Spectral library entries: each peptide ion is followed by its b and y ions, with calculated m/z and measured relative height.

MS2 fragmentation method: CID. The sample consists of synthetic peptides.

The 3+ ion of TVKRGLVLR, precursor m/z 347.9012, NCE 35
175.119	1	y1
194.139	1	y3++
201.123	5	b2
243.163	1	b4++
250.681	1	y4++
271.674	1	b5++
279.192	1	y5++
288.203	2	y2
328.216	1	b6++
329.218	1	b3
357.243	3	y6++
377.750	1	b7++
387.271	3	y3
421.290	100	y7++
434.292	1	b8++
470.824	8	y8++
485.319	1	b4
500.355	1	y4
542.341	1	b5
557.377	1	y5
655.425	1	b6
713.478	1	y6
754.493	1	b7

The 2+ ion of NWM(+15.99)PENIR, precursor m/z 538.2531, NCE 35
175.119	1	y1
266.148	1	y4++
288.203	1	y2
301.130	32	b2
388.192	5	y6++
402.246	2	y3
448.165	36	b3
481.232	14	y7++
531.289	1	y4
545.218	1	b4
628.341	100	y5
674.260	1	b5
775.377	46	y6
788.303	1	b6
901.387	1	b7
961.456	1	y7

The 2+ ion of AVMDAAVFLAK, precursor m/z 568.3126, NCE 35
171.113	8	b2
218.150	5	y2
302.153	5	b3
331.234	9	y3
360.226	1	y7++
417.180	8	b4
478.302	35	y4
483.260	82	y9++
488.217	17	b5
532.794	4	y10++
577.371	21	y5
648.408	32	y6
658.323	23	b7
719.445	20	y7
805.391	9	b8
834.472	46	y8
918.475	12	b9
965.512	100	y9
989.512	9	b10
1064.581	1	y10

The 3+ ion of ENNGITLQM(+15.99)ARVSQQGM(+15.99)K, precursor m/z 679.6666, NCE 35
240.118	1	y4++
244.093	1	b2
294.148	1	y2
304.147	1	y5++
347.663	1	y6++
351.170	1	y3
358.136	1	b3
397.197	12	y7++
415.157	1	b4
475.248	1	y8++
479.228	1	y4
528.241	2	b5
584.284	6	y10++
607.287	1	y5
629.289	1	b6
648.313	20	y11++
672.340	1	b12++
694.319	2	y6
704.855	18	y12++
715.856	1	b13++
742.373	1	b7
755.379	100	y13++
779.886	1	b14++
793.387	1	y7
811.921	9	y14++
870.432	1	b8
872.426	1	b16++
949.488	1	y8
954.475	1	y17++
1020.526	1	y9
1088.504	1	b10
1167.561	1	y10

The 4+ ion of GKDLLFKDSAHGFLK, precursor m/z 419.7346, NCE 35
147.113	8	y1
151.079	1	b3++
186.124	17	b2
201.120	20	y5+++
204.136	1	y3++
232.647	1	y4++
260.197	6	y2
264.163	2	b5++
268.166	2	b7+++
292.152	3	y8+++
301.151	54	b3
301.176	54	y5++
306.508	1	b8+++
334.850	10	y9+++
336.695	6	y6++
337.697	2	b6++
359.198	2	b10+++
380.211	40	y7++
383.873	38	y10+++
404.884	33	b11+++
407.265	27	y3
414.235	1	b4
421.568	2	y11+++
423.891	27	b12+++
437.725	34	y8++
459.258	51	b8++
459.263	51	y12+++
464.287	100	y4
501.772	64	y9++
502.774	45	b9++
527.319	29	b5
538.293	24	b10++
540.303	8	y14+++
575.306	54	y10++
601.346	26	y5
606.822	7	b11++
631.848	49	y11++
635.333	20	b12++
672.383	7	y6
674.387	17	b6
688.390	2	y12++
708.867	37	b13++
745.904	2	y13++
759.415	5	y7
765.409	1	b14++
802.482	1	b7
874.442	12	y8
917.509	1	b8
1002.537	1	y9
1004.541	3	b9
1075.578	1	b10

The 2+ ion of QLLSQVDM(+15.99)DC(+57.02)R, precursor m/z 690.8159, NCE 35
242.150	10	b2
335.150	25	y2
355.234	18	b3
356.623	2	y5++
406.157	1	y6++
442.266	4	b4
450.177	13	y3
470.187	4	y7++
513.703	40	y8++
570.245	35	y9++
570.325	35	b5
597.212	22	y4
626.787	6	y10++
669.393	11	b6
712.239	100	y5
784.420	7	b7
811.307	64	y6
931.455	2	b8
939.366	31	y7
1026.398	60	y8
1046.482	19	b9
1139.482	31	y9
1206.513	4	b10